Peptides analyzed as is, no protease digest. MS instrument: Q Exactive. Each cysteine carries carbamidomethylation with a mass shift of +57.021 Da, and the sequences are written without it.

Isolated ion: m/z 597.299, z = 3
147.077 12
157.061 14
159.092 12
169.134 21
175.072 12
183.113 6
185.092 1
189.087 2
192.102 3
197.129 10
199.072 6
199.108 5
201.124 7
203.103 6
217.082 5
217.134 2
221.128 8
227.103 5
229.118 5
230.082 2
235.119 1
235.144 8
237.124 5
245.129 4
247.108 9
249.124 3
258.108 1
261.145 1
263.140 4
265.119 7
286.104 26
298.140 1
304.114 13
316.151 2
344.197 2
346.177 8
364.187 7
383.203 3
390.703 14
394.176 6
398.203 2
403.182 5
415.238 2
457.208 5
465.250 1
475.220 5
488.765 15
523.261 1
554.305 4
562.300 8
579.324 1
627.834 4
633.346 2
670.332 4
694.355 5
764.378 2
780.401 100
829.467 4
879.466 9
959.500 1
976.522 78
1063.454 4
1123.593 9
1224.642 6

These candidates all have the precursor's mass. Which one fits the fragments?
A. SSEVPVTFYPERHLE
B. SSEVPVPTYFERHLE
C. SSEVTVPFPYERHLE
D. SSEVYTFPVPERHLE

D. Totals of matched b and y ions: 9 for A, 7 for B, 7 for C and 15 for D.

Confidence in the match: 0.99
Explained peaks: 780.401 = y6; 976.522 = y8; 286.104 = b3-H2O; 169.134 = int PV-CO; 488.765 = y8++; 157.061 = b2-H2O; 390.703 = y6++; 304.114 = b3; 175.072 = b2; 147.077 = a2; 197.129 = int PV; 879.466 = y7; 247.108 = int YT-H2O; 1123.593 = y9; 221.128 = int TF-CO; 562.300 = y9++; 235.144 = int VY-CO; 346.177 = int TFP; 364.187 = int VYT; 265.119 = int YT; 201.124 = int EV-CO; 199.072 = int SE-H2O; 1224.642 = y10; 403.182 = b4; 229.118 = int EV; 227.103 = int PE; 217.082 = int SE; 237.124 = int YT-CO; 199.108 = int PE-CO; 694.355 = y11++; 245.129 = int FP; 263.140 = int VY; 554.305 = y4; 383.203 = int PER; 249.124 = int TF; 189.087 = int SE-CO; 398.203 = y3; 633.346 = int PERHL; 217.134 = int FP-CO; 344.197 = int FPV; 316.151 = int SEV; 579.324 = int PVPER; 959.500 = y8-NH3; 298.140 = int SEV-H2O; 261.145 = y2